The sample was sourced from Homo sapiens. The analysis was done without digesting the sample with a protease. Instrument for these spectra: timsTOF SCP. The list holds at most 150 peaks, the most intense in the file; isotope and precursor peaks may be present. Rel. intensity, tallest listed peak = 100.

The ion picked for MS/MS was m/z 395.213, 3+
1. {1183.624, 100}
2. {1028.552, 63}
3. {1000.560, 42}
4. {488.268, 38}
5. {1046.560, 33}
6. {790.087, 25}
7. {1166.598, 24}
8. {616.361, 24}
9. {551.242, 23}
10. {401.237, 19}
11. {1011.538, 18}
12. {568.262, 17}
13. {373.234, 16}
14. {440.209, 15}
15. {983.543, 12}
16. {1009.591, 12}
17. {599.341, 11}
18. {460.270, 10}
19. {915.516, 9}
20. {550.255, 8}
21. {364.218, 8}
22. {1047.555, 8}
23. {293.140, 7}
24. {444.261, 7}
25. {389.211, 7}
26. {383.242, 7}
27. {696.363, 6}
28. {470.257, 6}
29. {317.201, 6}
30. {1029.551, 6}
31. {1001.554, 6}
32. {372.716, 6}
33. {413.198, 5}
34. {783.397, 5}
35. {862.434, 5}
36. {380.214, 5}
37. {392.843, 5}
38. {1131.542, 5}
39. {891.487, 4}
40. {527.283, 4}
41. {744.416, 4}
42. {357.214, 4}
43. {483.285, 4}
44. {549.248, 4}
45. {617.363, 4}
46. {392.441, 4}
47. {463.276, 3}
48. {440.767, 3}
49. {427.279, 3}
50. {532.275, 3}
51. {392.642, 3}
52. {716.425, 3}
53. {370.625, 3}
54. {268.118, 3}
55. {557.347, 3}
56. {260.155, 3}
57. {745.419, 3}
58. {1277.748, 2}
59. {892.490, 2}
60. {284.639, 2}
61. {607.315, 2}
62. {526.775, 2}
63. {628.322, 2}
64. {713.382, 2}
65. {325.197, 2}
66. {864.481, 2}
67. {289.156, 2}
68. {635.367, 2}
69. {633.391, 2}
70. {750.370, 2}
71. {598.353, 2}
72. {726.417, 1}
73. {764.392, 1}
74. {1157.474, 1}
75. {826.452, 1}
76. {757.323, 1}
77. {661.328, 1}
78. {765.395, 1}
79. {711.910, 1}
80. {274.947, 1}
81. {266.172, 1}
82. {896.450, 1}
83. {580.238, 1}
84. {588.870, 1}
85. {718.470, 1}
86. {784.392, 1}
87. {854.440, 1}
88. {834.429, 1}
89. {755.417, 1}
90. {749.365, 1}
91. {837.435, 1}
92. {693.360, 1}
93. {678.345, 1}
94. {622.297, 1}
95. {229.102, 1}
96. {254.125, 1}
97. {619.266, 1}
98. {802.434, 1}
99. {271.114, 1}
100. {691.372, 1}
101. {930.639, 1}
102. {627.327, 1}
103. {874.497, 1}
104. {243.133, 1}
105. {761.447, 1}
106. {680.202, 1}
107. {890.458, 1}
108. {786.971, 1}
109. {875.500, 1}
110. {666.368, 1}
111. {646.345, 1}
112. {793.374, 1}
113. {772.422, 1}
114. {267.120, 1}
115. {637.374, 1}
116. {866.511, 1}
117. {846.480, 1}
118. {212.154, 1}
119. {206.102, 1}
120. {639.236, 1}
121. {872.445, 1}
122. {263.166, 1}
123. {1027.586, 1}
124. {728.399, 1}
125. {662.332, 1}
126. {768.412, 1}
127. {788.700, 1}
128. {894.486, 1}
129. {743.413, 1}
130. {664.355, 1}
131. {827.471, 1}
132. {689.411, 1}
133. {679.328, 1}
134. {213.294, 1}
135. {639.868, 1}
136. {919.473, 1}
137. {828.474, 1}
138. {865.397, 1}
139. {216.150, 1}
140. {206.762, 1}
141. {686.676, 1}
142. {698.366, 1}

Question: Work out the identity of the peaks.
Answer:
- 260.155: a2
- 284.639: y4²⁺
- 293.140: y2
- 372.716: b6²⁺
- 373.234: a3
- 389.211: parent-H2O³⁺
- 401.237: b3
- 413.198: internal QFH
- 440.209: y3
- 460.270: a4
- 470.257: b4-H2O
- 488.268: b4
- 550.255: y4-H2O
- 551.242: y4-NH3
- 568.262: y4
- 598.353: b5-H2O
- 599.341: b5-NH3
- 616.361: b5
- 617.363: b5+i
- 679.328: y5-NH3
- 696.363: y5
- 716.425: a6
- 726.417: b6-H2O
- 744.416: b6
- 745.419: b6+i
- 783.397: y6
- 784.392: y6+i
- 891.487: b7
- 892.490: b7+i
- 1000.560: a8
- 1001.554: a8+i
- 1011.538: b8-NH3
- 1028.552: b8
- 1029.551: b8+i
- 1183.624: parent

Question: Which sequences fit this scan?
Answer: RMISKQFHH (0.99)

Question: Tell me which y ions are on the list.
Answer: y2, y3, y4, y5 and y6.